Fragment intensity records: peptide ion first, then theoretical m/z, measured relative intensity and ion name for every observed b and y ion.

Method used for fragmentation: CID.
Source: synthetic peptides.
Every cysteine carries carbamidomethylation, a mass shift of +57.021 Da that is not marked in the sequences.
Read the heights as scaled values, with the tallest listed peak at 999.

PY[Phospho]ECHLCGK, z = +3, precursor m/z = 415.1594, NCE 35
147.113	30	y_1
204.134	90	y_2
239.128	20	y_4(2+)
307.658	160	y_5(2+)
341.090	110	b_2
364.165	629	y_3
384.115	749	b_5(2+)
387.673	739	y_6(2+)
440.657	280	b_6(2+)
452.194	40	y_7(2+)
470.132	440	b_3
477.249	999	y_4
520.672	320	b_7(2+)
549.183	290	b_8(2+)
573.709	410	y_8(2+)
614.308	70	y_5
630.163	230	b_4
767.222	230	b_5
774.339	10	y_6
880.306	100	b_6

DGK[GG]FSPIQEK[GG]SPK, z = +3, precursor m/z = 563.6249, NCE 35
173.056	11	b_2
244.166	66	y_2
287.171	33	y_4(2+)
325.151	22	b_5(2+)
331.198	230	y_3
351.693	44	y_5(2+)
373.677	165	b_6(2+)
415.194	603	b_3
430.219	66	b_7(2+)
472.264	44	y_7(2+)
494.248	99	b_8(2+)
520.790	691	y_8(2+)
564.306	11	y_9(2+)
573.336	198	y_4
637.841	999	y_10(2+)
649.294	208	b_5
679.839	230	b_10(2+)
702.378	516	y_5
723.355	132	b_11(2+)
746.347	66	b_6
758.910	121	y_11(2+)
787.420	66	y_12(2+)
830.437	538	y_6
859.431	176	b_7
943.521	33	y_7
987.489	33	b_8
1040.573	22	y_8

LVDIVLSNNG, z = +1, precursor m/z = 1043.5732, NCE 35
328.187	60	b_3
441.271	280	b_4
504.241	450	y_5
540.339	460	b_5
603.310	220	y_6
653.423	789	b_6
716.394	80	y_7
740.455	500	b_7
831.421	110	y_8
854.498	390	b_8
930.489	50	y_9
968.541	999	b_9

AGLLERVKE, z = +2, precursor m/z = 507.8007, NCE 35
148.060	30	y_1
242.150	500	b_3
276.155	200	y_2
355.234	130	b_4
370.227	100	b_7(2+)
375.224	100	y_3
387.229	440	y_6(2+)
434.274	390	b_8(2+)
443.771	999	y_7(2+)
472.282	549	y_8(2+)
484.277	110	b_5
531.325	380	y_4
640.378	260	b_6
660.367	909	y_5
739.446	969	b_7
773.452	639	y_6
867.541	230	b_8
886.536	40	y_7
943.557	20	y_8

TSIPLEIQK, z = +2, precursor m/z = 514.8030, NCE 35
189.087	30	b_2
302.171	90	b_3
364.221	60	y_6(2+)
420.763	170	y_7(2+)
727.435	999	y_6
840.519	90	y_7
882.493	10	b_8